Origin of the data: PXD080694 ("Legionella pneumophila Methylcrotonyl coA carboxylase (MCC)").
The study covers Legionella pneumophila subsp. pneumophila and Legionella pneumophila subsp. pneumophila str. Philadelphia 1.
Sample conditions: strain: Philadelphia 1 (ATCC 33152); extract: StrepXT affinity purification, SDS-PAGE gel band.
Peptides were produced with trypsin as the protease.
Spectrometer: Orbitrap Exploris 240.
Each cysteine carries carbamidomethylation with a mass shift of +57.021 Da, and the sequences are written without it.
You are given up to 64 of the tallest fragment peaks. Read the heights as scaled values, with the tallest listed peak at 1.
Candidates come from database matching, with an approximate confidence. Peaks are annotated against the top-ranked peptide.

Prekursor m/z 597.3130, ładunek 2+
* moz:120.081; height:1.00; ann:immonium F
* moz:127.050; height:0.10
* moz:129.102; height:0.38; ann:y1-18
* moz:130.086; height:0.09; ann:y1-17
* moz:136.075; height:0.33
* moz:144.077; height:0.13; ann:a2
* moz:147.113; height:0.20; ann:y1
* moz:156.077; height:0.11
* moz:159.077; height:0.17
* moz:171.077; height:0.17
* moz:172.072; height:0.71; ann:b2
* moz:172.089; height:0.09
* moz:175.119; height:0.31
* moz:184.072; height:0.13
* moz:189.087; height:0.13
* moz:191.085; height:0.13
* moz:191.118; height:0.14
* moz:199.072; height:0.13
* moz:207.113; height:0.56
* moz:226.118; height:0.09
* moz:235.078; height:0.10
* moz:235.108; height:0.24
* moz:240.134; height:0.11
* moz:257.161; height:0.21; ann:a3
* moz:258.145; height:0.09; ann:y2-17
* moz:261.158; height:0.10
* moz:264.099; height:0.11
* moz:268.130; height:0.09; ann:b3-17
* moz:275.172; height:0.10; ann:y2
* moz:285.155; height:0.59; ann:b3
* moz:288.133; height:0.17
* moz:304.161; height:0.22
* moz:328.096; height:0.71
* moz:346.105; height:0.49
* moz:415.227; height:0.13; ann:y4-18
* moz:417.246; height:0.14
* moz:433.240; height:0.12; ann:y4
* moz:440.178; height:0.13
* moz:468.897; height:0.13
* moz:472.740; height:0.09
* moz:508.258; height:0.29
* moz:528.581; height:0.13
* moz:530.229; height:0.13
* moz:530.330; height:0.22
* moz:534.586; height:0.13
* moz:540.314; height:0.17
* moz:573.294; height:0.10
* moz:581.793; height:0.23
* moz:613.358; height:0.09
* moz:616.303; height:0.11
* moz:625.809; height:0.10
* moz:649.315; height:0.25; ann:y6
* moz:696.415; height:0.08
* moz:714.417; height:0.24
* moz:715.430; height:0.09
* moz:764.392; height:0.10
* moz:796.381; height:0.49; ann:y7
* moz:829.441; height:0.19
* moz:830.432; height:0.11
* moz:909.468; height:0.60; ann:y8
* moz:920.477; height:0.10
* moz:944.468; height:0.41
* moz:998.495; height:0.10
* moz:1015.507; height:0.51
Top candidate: NGILFSESAQK
Match confidence: 99%
Mods: none | Elemental formula: C52H84N14O18 | Precursor mass error: +2.2 ppm | Bond coverage: 7 of 10 | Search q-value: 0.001 | Protein: Propionyl CoA carboxylase beta subunit (lpg1827, Q5ZUH1) | Location: 345-355 | Measured neutral mass: 1192.611 Da | Termini: one end was not made by the enzyme